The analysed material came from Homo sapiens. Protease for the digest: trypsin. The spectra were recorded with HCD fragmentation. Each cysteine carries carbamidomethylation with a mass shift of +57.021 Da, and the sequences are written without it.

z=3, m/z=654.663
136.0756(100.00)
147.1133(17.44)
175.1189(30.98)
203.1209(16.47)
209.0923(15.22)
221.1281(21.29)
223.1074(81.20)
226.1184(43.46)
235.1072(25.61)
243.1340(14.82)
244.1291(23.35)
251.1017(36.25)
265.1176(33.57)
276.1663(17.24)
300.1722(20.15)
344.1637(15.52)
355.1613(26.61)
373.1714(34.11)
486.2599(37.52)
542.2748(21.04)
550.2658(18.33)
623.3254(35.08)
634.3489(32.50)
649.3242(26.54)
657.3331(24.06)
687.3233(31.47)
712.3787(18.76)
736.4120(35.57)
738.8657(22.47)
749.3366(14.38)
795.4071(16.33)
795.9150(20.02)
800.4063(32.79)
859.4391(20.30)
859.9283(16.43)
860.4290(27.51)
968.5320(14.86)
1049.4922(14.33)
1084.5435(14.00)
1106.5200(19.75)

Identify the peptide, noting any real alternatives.
DKELYTQNGILHM[Oxidation]LDR
Certainty: 99%
Could also be: none found

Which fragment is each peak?
136.0756 is imm Y, 175.1189 is y1, 226.1184 is b2-H2O, 243.1340 is int. EL, 244.1291 is b2, 265.1176 is int. YT, 344.1637 is y5(2+), 355.1613 is b3-H2O, 373.1714 is b3, 486.2599 is b4, 550.2658 is y4, 623.3254 is y5-CH4SO, 649.3242 is b5, 657.3331 is y11(2+), 687.3233 is y5, 736.4120 is y6-CH4SO, 738.8657 is y12(2+), 795.4071 is y13(2+), 795.9150 is y13(2+) isotope, 800.4063 is y6, 859.9283 is y14(2+), 860.4290 is y14(2+) isotope, 1049.4922 is b9